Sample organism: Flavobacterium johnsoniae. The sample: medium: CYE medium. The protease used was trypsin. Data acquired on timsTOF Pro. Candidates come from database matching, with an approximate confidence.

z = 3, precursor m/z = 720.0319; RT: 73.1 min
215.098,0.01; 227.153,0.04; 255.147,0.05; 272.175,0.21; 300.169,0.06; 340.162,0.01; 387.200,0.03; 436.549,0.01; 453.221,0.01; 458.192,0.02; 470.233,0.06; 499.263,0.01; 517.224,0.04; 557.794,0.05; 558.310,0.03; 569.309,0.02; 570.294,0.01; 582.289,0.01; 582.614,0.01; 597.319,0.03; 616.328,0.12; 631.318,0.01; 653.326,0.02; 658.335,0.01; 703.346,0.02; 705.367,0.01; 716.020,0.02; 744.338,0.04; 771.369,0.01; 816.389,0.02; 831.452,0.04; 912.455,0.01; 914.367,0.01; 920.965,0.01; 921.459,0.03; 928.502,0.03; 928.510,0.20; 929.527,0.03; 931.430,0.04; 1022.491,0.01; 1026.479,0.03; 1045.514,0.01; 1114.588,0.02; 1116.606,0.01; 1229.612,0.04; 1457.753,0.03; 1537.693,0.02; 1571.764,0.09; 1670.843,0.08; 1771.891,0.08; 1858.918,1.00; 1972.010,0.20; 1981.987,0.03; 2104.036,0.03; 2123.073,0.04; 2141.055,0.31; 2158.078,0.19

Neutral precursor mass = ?
Multiplying (m/z − 1.00728) by 3 gives a neutral mass of 2157.074 Da.

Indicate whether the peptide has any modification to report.
No modifications to list.

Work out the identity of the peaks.
272.175	a2
300.169	b2
387.200	b3
470.233	b4-H2O
499.263	int WPSK
557.794	y10^2
569.309	b5-H2O
616.328	y6
816.389	b7
831.452	y8
912.455	b8-NH3
920.965	y17-H2O^2
921.459	y17-NH3^2
928.510	y9
1026.479	b9-H2O
1114.588	y10
1229.612	y11
1571.764	y14
1670.843	y15
1771.891	y16
1858.918	y17
1972.010	y18
2158.078	precursor

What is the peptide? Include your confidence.
* WISTVDNIDWPSKPGLSDK - 99%